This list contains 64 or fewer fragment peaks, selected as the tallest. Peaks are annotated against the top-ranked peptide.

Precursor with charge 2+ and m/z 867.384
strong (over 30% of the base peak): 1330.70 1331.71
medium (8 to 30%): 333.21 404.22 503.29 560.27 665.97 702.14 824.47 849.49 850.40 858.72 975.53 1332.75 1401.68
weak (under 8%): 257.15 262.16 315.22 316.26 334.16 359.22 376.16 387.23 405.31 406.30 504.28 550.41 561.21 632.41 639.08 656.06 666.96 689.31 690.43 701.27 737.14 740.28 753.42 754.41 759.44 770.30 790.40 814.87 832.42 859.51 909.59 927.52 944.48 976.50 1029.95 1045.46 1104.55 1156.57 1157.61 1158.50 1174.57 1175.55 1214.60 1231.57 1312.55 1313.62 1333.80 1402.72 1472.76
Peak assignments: b2 (262.16) | b3-H2O (315.22) | b3 (333.21) | a4 (376.16) | b4-NH3 (387.23) | b4 (404.22) | b4 13C (405.31) | y4 (503.29) | y4 13C (504.28) | y5 (560.27) | y5 13C (561.21) | y12++ (665.97) | y6 (689.31) | y6 13C (690.43) | b7 (759.44) | y7 (790.40) | p-H2O++ (858.72) | b9-NH3 (927.52) | b9 (944.48) | y9 (975.53) | y9 13C (976.50) | b10 (1045.46) | y10 (1104.55) | b11-H2O (1156.57) | b11 (1174.57) | b11 13C (1175.55) | b12-NH3 (1214.60) | b12 (1231.57) | y12-H2O (1312.55) | y12 (1330.70) | y12 13C (1331.71) | y13 (1401.68) | y13 13C (1402.72) | y14 (1472.76)
Best match: FNAAPEENATEGPSD(cam)K
Probability: 70%
Close rivals: none found
Neutral mass: 1732.753 Da

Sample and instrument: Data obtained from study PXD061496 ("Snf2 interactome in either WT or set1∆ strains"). Taxonomy: Saccharomyces cerevisiae. Conditions of this sample: material: Snf2-GFP affinity purification; extract: GFP nanobody pull-down, in-gel trypsin digest. Proteins were cut into peptides with trypsin. Run on Orbitrap Fusion. Low-resolution MS/MS; allow 0.5 m/z on fragment masses.